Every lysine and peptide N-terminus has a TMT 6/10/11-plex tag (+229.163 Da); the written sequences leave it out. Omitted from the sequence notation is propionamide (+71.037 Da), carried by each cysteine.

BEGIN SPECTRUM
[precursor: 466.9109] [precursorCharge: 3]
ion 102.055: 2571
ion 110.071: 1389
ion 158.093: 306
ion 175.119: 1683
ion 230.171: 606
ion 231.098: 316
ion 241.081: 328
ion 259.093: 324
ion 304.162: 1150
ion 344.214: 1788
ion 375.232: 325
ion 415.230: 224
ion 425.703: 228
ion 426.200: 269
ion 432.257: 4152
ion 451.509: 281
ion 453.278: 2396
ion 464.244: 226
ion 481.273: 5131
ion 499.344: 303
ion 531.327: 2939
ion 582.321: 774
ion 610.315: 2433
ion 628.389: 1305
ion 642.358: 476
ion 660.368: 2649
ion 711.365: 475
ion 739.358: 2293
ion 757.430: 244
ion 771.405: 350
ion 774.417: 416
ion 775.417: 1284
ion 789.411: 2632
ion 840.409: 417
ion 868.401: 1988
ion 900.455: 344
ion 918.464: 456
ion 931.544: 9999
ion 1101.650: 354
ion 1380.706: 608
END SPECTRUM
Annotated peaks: 175.12 -> y1; 375.23 -> y3; 432.26 -> y4; 531.33 -> y5; 660.37 -> y6; 789.41 -> y7; 344.21 -> b1; 481.27 -> b2; 610.32 -> b3; 739.36 -> b4; 868.40 -> b5; 158.09 -> y1-NH3; 415.23 -> y4-NH3; 642.36 -> y6-H2O; 771.41 -> y7-H2O; 464.24 -> b2-NH3; 425.70 -> b5-H2O++; 453.28 -> a2; 582.32 -> a3; 711.37 -> a4; 840.41 -> a5; 231.10 -> internal EE-CO; 241.08 -> internal EE-H2O; 259.09 -> internal EE; 102.06 -> imm E; 110.07 -> imm H; 230.17 -> tag ion
Interpretation: NHEEEVGSLR
Posterior probability: 99%
Elemental formula: C55[13C]4H96N17[15N]O21; Theoretical neutral mass: 1397.7102 Da; Error: +0.5 ppm; Share of listed intensity explained: 70%; Cleavages seen: 8 of 9; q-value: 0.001; Stretches of unproven order: S8-L9

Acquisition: Material from Mus musculus was analysed. Sample details: material: brain myelin; mixed conditions: wild type and FA2H knockout at 6, 13 and 17 months. The digestion used trypsin. Data acquired on LTQ Orbitrap Velos. The peak lists were processed by MaxQuant, which moves fragments of known charge to their 1+ m/z.